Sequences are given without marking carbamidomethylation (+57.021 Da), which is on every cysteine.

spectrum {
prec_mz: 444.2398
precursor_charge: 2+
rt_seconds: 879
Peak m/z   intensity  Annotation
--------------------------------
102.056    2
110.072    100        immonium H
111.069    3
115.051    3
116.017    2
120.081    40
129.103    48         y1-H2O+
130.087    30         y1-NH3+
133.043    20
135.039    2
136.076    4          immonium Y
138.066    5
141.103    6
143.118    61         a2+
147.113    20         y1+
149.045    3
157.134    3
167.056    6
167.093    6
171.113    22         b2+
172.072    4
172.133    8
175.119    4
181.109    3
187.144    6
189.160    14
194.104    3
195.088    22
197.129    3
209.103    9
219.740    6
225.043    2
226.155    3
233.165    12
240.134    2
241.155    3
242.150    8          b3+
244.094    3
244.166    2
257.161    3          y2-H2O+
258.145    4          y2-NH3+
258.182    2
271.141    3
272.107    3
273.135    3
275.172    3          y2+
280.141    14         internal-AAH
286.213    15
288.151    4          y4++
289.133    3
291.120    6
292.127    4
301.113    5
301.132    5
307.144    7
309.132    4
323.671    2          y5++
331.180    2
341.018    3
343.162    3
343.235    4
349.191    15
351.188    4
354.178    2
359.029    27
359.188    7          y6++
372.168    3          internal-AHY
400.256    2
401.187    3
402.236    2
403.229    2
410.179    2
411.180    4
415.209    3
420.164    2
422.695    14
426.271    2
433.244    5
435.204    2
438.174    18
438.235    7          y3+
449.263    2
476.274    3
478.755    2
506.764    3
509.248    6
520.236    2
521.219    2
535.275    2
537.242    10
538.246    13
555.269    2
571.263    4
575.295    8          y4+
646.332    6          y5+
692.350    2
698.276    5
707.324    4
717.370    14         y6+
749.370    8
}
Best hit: GLAAHYQK
Confidence: 99%
Mass error: -1.2 ppm; Cleavages seen: 6 of 7; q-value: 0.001; Organism: Homo sapiens; Precursor neutral mass: 886.465 Da

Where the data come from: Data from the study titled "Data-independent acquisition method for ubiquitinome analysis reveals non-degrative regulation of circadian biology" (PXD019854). Source species: Homo sapiens. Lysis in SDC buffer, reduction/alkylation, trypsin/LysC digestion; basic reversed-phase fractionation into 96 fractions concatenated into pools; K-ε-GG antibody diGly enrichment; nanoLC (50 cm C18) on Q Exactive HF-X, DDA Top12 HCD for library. Proteins were cut into peptides with trypsin. Tandem mass spectra were obtained by HCD.